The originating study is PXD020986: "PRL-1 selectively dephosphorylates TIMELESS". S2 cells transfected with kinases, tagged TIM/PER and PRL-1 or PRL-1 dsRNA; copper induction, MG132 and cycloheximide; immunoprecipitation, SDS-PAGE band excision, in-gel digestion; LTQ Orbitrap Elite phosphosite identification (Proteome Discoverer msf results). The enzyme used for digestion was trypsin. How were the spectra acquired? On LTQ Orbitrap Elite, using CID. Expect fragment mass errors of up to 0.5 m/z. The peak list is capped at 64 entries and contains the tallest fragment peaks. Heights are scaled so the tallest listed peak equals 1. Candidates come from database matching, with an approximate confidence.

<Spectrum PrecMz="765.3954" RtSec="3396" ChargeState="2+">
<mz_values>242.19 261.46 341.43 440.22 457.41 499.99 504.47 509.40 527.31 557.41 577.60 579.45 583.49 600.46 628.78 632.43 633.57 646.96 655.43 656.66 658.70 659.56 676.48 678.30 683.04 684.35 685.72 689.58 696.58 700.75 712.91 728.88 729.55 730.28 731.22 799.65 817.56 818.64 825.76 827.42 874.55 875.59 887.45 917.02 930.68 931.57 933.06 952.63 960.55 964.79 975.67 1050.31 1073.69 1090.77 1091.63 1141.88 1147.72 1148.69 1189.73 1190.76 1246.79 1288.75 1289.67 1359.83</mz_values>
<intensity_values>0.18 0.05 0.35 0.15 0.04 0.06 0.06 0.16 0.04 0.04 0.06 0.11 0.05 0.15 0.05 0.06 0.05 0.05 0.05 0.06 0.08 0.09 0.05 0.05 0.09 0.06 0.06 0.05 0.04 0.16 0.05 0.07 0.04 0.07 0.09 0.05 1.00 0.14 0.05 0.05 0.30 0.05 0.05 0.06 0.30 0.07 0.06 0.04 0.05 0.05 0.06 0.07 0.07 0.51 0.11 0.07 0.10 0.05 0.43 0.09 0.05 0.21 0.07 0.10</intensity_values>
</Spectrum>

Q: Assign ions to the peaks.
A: 504.47 is y4, 817.56 is y7 +PSE, 930.68 is y8 +I, 1090.77 is y9 +C[Carbamidomethyl], 1189.73 is y10 +V, 1288.75 is y11 +V, 1359.83 is y12 +A, 242.19 is b2 +[Carbamidomethyl]-IA, 341.43 is b3 +V, 600.46 is b5 +VC[Carbamidomethyl], 1073.69 is y9-NH3, 818.64 is y7+i, 931.57 is y8+i, 1091.63 is y9+i, 1190.76 is y10+i, 1289.67 is y11+i

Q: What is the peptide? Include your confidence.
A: [Carbamidomethyl]-IAVVC[Carbamidomethyl]IPSEDELK, probability 85%; or other, probability 15%

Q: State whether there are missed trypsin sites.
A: There are none.